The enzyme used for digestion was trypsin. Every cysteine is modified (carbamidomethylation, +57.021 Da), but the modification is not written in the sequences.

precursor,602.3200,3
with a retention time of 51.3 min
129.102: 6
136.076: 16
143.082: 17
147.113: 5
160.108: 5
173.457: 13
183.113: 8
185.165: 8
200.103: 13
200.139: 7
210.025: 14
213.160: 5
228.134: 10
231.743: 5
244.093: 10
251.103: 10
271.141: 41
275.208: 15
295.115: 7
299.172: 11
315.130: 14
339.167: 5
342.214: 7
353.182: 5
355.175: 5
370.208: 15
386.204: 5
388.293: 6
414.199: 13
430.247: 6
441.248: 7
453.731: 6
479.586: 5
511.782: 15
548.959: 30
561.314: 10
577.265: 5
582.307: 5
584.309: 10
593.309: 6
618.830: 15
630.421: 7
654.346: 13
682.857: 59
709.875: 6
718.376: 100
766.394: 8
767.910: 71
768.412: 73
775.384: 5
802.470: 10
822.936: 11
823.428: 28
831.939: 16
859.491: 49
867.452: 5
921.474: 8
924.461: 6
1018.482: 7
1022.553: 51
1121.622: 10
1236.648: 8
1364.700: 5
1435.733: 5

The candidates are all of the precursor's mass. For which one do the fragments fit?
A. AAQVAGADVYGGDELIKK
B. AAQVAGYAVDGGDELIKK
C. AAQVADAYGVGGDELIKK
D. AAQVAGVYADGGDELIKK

A
b and y ions with a match: 25 for A, 19 for B, 18 for C and 19 for D.

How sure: 99%
Peaks accounted for: 147.113 = y1+ +K | 275.208 = y2+ +K | 388.293 = y3+ +I | 630.421 = y5+ +EL | 802.470 = y7+ +GD | 859.491 = y8+ +G | 430.247 = y8++ | 1022.553 = y9+ +Y | 511.782 = y9++ | 1121.622 = y10+ +V | 561.314 = y10++ | 1236.648 = y11+ +D | 618.830 = y11++ | 654.346 = y12++ +A | 1364.700 = y13+ +G | 682.857 = y13++ | 1435.733 = y14+ +A | 718.376 = y14++ | 767.910 = y15++ +V | 831.939 = y16++ +Q | 867.452 = y17++ +A | 143.082 = b2+ +AA | 271.141 = b3+ +Q | 370.208 = b4+ +V | 441.248 = b5+ +A | 129.102 = y1-H2O+ | 822.936 = y16-H2O++ | 823.428 = y16-NH3++ | 353.182 = b4-NH3+ | 342.214 = a4+ | 200.103 = internal-AQ | 200.139 = internal-QV-CO | 228.134 = internal-QV | 244.093 = internal-GAD | 299.172 = internal-AQV | 315.130 = internal-AGAD | 136.076 = Imm-Y | 768.412 = y15++ isotope